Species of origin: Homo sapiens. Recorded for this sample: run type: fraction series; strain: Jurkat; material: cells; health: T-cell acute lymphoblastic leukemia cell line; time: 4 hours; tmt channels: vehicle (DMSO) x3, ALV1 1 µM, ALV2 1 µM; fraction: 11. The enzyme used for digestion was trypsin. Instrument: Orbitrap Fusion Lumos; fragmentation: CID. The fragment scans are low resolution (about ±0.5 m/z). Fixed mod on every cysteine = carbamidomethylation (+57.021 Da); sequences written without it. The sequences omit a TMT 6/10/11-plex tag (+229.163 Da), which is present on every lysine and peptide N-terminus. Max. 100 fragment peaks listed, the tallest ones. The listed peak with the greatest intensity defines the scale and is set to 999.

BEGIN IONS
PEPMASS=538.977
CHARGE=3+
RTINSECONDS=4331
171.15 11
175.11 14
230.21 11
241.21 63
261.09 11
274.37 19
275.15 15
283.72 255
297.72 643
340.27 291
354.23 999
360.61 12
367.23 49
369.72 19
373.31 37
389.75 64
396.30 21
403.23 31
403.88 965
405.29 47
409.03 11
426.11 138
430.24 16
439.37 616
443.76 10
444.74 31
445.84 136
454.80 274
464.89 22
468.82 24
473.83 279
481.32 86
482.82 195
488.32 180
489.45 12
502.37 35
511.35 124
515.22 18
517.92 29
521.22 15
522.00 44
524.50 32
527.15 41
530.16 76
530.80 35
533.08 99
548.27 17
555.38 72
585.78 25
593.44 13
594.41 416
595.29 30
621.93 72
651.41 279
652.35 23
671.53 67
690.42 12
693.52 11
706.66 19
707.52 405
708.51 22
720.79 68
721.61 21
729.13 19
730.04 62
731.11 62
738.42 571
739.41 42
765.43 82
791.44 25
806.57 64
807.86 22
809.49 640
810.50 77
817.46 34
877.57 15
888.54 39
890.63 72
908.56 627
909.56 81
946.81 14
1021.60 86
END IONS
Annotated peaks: 373.31 = y3 +VVR | 488.32 = y4 +D | 651.41 = y5 +Y | 738.42 = y6 +S | 809.49 = y7 +A | 405.29 = y7 2+ | 908.56 = y8 +V | 454.80 = y8 2+ | 1021.60 = y9 +I | 511.35 = y9 2+ | 367.23 = b1 +H | 481.32 = b2 +N | 241.21 = b2 2+ | 594.41 = b3 +L | 297.72 = b3 2+ | 707.52 = b4 +I | 354.23 = b4 2+ | 806.57 = b5 +V | 403.88 = b5 2+ | 877.57 = b6 +A | 439.37 = b6 2+ | 482.82 = b7 2+ +S | 621.93 = b9 2+ +YD | 671.53 = b10 2+ +V | 791.44 = y7-H2O | 396.30 = y7-H2O 2+ | 445.84 = y8-H2O 2+ | 473.83 = b7-H2O 2+ | 555.38 = b8-H2O 2+ | 533.08 = parent-H2O 3+ | 489.45 = y4 13C | 595.29 = b3 13C | 652.35 = y5 13C | 708.51 = b4 13C | 739.41 = y6 13C | 810.50 = y7 13C | 909.56 = y8 13C
Candidates, best first:
#1 HNLIVASYDVVR (99%)
PTMs: only the fixed ones; Chemical formula: C70[13C]4H120N19[15N]O20; Calculated monoisotopic mass: 1613.9092 Da; Intensity explained: 81%; Backbone bonds with an ion: 10 of 11; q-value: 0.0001; Protein match: TATA-binding protein-associated factor 172 (BTAF1, O14981); Residues: 1376-1387; Observed mass: 1613.909 Da; Order not fixed by the main ion series: V11-R12